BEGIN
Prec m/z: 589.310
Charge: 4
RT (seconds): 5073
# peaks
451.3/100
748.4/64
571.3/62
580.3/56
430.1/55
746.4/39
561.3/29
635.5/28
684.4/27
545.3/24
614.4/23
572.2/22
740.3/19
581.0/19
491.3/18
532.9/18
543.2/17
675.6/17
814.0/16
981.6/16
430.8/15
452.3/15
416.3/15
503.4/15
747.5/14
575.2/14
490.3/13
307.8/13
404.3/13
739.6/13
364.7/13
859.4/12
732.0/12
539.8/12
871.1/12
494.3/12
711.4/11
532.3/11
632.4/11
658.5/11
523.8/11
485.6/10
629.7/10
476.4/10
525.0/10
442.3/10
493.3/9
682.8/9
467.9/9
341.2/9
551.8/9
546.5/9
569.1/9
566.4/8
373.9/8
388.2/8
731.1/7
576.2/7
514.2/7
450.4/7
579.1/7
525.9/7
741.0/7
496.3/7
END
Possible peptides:
1. (tmtpro)-VVENLQDDFDFNYK(tmtpro): 0.99
Modifications: a TMTpro tag on the N-terminus and a TMTpro tag on K14
Elemental formula: C95[13C]14H162N20[15N]4O33
Monoisotopic mass: 2353.2087 Da
Explained intensity: 35%
Bonds covered: 11 of 13
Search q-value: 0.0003
Source protein: Signal transducer and activator of transcription 3 (STAT3, P40763)
Protein positions: 164-177
Order not fixed by the main ion series: D8-F9, D10-F11
Marked peaks:
| m/z | ion |
|---|---|
| 373.9 | b4++ |
| 404.3 | b1+ |
| 451.3 | y1+ |
| 452.3 | y1+ iso1 |
| 503.4 | b2+ |
| 551.8 | b7++ |
| 614.4 | y2+ |
| 632.4 | b3+ |
| 682.8 | b9++ |
| 684.4 | y8++ |
| 711.4 | y3-NH3+ |
| 746.4 | b4+ |
| 747.5 | b4+ iso1 |
| 748.4 | y9++ |
| 814.0 | b11++ |
| 859.4 | b5+ |
| 871.1 | b12++ |

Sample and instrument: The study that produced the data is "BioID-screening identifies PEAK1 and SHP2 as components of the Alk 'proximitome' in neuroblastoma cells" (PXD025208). The sample derives from Homo sapiens. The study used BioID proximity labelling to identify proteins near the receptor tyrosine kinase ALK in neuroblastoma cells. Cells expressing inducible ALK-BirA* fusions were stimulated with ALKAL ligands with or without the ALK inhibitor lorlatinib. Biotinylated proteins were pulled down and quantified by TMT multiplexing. Digestion: trypsin. Spectra from Orbitrap Fusion Lumos, fragmentation method CID. Fragment masses are of low resolution, good to about 0.5 m/z.